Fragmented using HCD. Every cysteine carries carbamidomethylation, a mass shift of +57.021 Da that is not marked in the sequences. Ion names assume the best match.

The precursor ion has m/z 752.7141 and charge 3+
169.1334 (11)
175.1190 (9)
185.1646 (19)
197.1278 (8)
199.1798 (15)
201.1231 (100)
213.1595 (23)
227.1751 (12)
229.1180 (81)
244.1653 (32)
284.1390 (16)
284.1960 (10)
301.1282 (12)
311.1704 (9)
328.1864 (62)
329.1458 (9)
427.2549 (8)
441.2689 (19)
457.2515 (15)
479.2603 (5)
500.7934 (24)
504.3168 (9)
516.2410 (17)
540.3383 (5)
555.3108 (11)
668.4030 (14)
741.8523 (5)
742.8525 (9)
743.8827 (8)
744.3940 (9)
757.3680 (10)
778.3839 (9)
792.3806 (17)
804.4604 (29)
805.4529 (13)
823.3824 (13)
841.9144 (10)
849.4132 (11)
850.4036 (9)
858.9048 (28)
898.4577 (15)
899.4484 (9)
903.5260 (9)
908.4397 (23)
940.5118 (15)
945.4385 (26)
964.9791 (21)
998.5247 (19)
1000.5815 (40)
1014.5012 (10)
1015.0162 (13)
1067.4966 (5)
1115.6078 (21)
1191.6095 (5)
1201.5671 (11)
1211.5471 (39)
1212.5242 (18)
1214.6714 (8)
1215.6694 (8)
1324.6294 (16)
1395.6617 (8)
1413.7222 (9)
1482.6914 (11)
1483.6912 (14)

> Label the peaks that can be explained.
185.1646 [int. IV-28]; 201.1231 [a2]; 213.1595 [int. IV]; 229.1180 [b2]; 284.1390 [int. PW]; 284.1960 [int. LVA]; 328.1864 [b3]; 441.2689 [b4]; 516.2410 [y4]; 540.3383 [b5]; 741.8523 [y13^2+]; 823.3824 [y14^2+]; 858.9048 [y15^2+]; 908.4397 [y16^2+]; 964.9791 [y17^2+]; 1014.5012 [y18^2+]; 1067.4966 [y8]; 1211.5471 [y10]; 1324.6294 [y11]; 1395.6617 [y12]; 1482.6914 [y13]; 1483.6912 [y13 isotope]

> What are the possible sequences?
DIVLVAYSALGSHREEPWVD [99%]

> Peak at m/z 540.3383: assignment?
m/z 540.3383 is b5: the first 5 residues (DIVLV), charge 1+.